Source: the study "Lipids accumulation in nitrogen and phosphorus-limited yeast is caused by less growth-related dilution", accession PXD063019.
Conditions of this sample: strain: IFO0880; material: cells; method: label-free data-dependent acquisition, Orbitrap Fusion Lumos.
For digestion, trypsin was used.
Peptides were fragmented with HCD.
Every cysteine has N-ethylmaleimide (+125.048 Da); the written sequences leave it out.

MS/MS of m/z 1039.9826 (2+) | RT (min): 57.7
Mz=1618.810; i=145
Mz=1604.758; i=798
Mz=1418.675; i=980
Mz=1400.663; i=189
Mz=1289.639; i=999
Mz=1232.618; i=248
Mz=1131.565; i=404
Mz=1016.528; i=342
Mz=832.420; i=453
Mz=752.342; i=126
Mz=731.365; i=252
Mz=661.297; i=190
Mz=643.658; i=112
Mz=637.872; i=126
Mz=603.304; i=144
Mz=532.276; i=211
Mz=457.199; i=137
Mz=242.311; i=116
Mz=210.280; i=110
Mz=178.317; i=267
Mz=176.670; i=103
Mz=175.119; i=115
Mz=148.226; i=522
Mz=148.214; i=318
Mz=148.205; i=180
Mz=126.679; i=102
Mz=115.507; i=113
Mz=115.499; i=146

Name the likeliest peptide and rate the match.
TSSAQWEGTDALTQADIER
Match confidence: secure

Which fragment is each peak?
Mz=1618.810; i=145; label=n/a
Mz=1604.758; i=798; label=y14
Mz=1418.675; i=980; label=y13
Mz=1400.663; i=189; label=y13-H2O
Mz=1289.639; i=999; label=y12
Mz=1232.618; i=248; label=y11
Mz=1131.565; i=404; label=y10
Mz=1016.528; i=342; label=y9
Mz=832.420; i=453; label=y7
Mz=752.342; i=126; label=n/a
Mz=731.365; i=252; label=y6
Mz=661.297; i=190; label=b6
Mz=643.658; i=112; label=n/a
Mz=637.872; i=126; label=n/a
Mz=603.304; i=144; label=y5
Mz=532.276; i=211; label=y4
Mz=457.199; i=137; label=b5-H2O
Mz=242.311; i=116; label=n/a
Mz=210.280; i=110; label=n/a
Mz=178.317; i=267; label=n/a
Mz=176.670; i=103; label=n/a
Mz=175.119; i=115; label=y1
Mz=148.226; i=522; label=n/a
Mz=148.214; i=318; label=n/a
Mz=148.205; i=180; label=n/a
Mz=126.679; i=102; label=n/a
Mz=115.507; i=113; label=n/a
Mz=115.499; i=146; label=n/a

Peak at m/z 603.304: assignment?
Ion: y5. m/z: 603.304. Corresponds to the last 5 residues (ADIER), charge 1+.

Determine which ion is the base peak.
The peak at m/z 1289.639 is y12: the last 12 residues (GTDALTQADIER), charge 1+.

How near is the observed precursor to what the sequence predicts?
The error is -2.2 ppm relative to the theoretical m/z of 1039.9849.